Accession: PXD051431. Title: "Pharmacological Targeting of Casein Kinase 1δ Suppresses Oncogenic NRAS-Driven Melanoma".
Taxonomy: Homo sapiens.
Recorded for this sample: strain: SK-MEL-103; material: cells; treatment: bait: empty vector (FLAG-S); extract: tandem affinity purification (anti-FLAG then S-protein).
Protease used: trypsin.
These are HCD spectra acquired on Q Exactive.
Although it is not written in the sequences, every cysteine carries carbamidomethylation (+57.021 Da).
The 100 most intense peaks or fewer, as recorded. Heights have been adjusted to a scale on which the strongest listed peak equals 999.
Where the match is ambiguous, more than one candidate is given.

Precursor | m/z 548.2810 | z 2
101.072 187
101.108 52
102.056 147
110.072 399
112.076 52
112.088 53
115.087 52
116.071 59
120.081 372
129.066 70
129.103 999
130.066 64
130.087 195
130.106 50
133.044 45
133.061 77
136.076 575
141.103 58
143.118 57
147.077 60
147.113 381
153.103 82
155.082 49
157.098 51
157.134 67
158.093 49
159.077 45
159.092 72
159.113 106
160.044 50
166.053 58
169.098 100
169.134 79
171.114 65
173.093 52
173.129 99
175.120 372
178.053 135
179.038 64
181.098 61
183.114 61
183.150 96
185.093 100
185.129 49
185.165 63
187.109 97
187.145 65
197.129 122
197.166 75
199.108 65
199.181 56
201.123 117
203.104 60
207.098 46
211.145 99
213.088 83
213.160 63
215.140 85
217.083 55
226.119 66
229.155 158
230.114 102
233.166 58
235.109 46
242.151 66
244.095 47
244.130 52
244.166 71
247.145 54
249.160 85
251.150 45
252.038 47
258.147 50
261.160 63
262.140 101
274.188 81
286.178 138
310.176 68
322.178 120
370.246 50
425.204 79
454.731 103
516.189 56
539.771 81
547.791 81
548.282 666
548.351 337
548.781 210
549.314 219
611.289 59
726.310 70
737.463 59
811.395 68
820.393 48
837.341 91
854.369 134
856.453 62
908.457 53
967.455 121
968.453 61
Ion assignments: y1 +K at 147.113; y2 +D at 262.140; y3 +Y at 425.204; y4 +W at 611.289; y5 +D at 726.310; y6 +Q at 854.369; y7 +I at 967.455; b3 +KIQ at 370.246; y1-H2O at 129.103; y1-NH3 at 130.087; y2-H2O at 244.130; y6-NH3 at 837.341; a1 at 101.108; p++ at 548.282; imm(Q) at 101.072; imm(Y) at 136.076; imm(W) at 159.092; y1-H2O iso1 at 130.106; p++ iso1 at 548.781; y7 iso1 at 968.453
Possible sequences:
#1 KIQDWYDK (very strong)
PTMs: none
Molecular formula: C51H74N12O15
Calculated mass: 1094.5397 Da
Precursor mass error: +7.1 ppm
Bonds covered: 7 of 7
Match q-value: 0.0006
Protein match: Keratin, type I cytoskeletal 9 (KRT9, P35527)
Location: 184-191
Organism: Homo sapiens
Specificity: one end was not made by the enzyme
Order taken from the database: none